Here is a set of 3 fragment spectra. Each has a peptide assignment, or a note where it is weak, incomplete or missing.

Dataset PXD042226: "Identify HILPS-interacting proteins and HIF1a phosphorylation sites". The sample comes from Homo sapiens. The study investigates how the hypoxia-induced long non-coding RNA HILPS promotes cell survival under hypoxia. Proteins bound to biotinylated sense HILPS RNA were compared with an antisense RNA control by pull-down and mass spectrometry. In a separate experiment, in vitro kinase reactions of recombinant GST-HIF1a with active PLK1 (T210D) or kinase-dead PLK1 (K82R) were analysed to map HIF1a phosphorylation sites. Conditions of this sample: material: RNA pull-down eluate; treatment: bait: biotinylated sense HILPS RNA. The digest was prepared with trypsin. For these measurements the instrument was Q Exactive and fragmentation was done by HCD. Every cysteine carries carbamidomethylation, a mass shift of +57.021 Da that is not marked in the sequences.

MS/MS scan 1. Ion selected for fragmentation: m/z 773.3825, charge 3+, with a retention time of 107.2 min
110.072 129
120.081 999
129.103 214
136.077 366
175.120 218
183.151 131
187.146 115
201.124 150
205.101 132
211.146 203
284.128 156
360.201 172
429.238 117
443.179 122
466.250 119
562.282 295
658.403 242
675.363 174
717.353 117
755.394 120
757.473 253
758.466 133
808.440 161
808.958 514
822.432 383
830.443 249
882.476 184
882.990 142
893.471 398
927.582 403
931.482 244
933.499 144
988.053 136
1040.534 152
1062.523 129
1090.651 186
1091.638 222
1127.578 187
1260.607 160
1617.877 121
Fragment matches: 175.120 is y1 +R; 360.201 is y4 +AGG; 562.282 is y5 +W[Oxidation]; 675.363 is y6 +L; 822.432 is y7 +F; 893.471 is y8 +A; 1040.534 is y9 +F; 1127.578 is y10 +S; 717.353 is b7; 830.443 is b8 +L; 931.482 is b9 +T; 466.250 is b9²⁺; 1062.523 is b10 +M; 1260.607 is b12-H2O; 201.124 is internal LS; 120.081 is imm F
Matches:
#1 DRLSASSLTMESFAFLW[Oxidation]AGGR 0.90
Intensity explained: 47%; Organism: Homo sapiens; Observed mass: 2317.126 Da

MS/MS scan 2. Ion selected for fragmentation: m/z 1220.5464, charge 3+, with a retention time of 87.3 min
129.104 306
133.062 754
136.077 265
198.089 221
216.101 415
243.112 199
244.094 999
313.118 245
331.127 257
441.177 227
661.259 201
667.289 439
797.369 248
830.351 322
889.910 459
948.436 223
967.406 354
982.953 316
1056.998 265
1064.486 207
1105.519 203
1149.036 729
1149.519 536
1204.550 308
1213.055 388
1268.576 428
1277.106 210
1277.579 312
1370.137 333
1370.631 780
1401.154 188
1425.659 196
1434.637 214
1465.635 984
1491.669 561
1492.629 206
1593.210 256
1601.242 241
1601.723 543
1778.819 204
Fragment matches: 667.289 is y5; 830.351 is y6 +Y; 967.406 is y7 +H; 1465.635 is y11; 797.369 is y12²⁺ +K; 1778.819 is y14 +GQ; 889.910 is y14²⁺; 982.953 is y15²⁺ +W; 1149.036 is y18²⁺ +GQF; 1213.055 is y19²⁺ +Q; 1277.579 is y20²⁺ +Q[Deamidated]; 1370.631 is y21²⁺ +W; 1434.637 is y22²⁺ +Q; 1491.669 is y23²⁺ +N; 1601.723 is y25²⁺ +GY; 243.112 is b2 +NQ; 1204.550 is y19-NH3²⁺; 1268.576 is y20-H2O²⁺; 1425.659 is y22-H2O²⁺; 1593.210 is y25-NH3²⁺; 313.118 is b3-NH3; 441.177 is b4-NH3; 661.259 is b6-NH3; 198.089 is internal QS-H2O; 216.101 is internal QS; 136.077 is imm Y
Matches:
#1 NQSQGYNQWQ[Deamidated]QGQFWGQKPWSQHYHQGYY 0.40
#2 N[Deamidated]QSQGYNQWQQGQFWGQKPWSQHYHQGYY 0.25
#3 NQSQGYNQWQQGQ[Deamidated]FWGQKPWSQHYHQGYY 0.10
#4 NQSQGYNQ[Deamidated]WQQGQFWGQKPWSQHYHQGYY 0.10
Observed mass: 3658.617 Da

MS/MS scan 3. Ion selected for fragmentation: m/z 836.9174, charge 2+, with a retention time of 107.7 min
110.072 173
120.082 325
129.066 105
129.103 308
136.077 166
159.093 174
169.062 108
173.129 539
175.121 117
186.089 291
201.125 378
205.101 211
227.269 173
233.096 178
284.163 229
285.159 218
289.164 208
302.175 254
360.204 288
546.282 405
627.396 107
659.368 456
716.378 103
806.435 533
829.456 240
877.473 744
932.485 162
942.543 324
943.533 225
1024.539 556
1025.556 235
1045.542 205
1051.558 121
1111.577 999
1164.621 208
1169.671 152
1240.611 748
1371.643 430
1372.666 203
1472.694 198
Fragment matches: 175.121 is y1 +R; 289.164 is y3 +GG; 360.204 is y4 +A; 546.282 is y5 +W; 659.368 is y6 +L; 806.435 is y7 +F; 877.473 is y8 +A; 1024.539 is y9 +F; 1111.577 is y10 +S; 1240.611 is y11 +E; 1371.643 is y12 +M; 1472.694 is y13 +T; 201.125 is b2 +SL; 302.175 is b3 +T; 284.163 is b3-H2O; 173.129 is a2; 129.066 is internal AG; 186.089 is internal AGG; 205.101 is internal TM-CO; 233.096 is internal TM; 120.082 is imm F; 159.093 is imm W
Matches:
#1 SLTMESFAFLWAGGR 0.99
Intensity explained: 71%; Organism: Homo sapiens; Observed mass: 1671.820 Da